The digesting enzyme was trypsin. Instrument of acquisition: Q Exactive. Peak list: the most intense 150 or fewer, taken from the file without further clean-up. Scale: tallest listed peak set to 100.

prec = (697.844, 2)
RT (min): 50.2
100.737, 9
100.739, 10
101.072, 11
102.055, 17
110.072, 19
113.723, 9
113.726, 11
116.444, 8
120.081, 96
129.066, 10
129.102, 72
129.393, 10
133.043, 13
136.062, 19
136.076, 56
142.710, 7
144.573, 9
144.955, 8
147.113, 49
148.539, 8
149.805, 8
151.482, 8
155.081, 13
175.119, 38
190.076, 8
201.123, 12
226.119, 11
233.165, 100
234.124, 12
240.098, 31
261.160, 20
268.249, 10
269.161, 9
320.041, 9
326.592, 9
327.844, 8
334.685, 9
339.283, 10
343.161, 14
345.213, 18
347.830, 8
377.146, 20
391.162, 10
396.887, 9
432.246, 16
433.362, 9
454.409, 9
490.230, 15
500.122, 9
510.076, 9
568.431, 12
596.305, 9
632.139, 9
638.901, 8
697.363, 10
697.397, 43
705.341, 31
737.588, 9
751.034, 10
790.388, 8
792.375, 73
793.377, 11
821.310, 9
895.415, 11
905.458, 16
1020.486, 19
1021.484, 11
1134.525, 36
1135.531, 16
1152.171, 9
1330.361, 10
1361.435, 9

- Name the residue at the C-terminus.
  K, lysine.

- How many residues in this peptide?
  It contains 13 residues.

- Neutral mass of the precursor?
  Evaluating 2 × (m/z − 1.00728) gives 1393.673 Da.

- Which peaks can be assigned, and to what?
    147.11 y1
  345.21 y3
  432.25 y4
  705.34 y7
  792.38 y8
  905.46 y9
  1020.49 y10
  1134.53 y11
  261.16 b2
  490.23 b4
  129.10 y1-H2O
  233.17 a2
  201.12 int(LS)
  343.16 int(NDL)
  377.15 int(FND)
  102.06 immonium E
  120.08 immonium F
  793.38 y8 13C
  1021.48 y10 13C
  1135.53 y11 13C

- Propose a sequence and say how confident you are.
  IFNDLSGSESPTK, firm

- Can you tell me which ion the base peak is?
  The identity of the m/z 233.165 peak is a2: the first 2 residues (IF), charge 1+, minus CO.

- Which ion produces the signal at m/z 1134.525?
  The m/z 1134.525 peak is y11, meaning the last 11 residues (NDLSGSESPTK), charge 1+.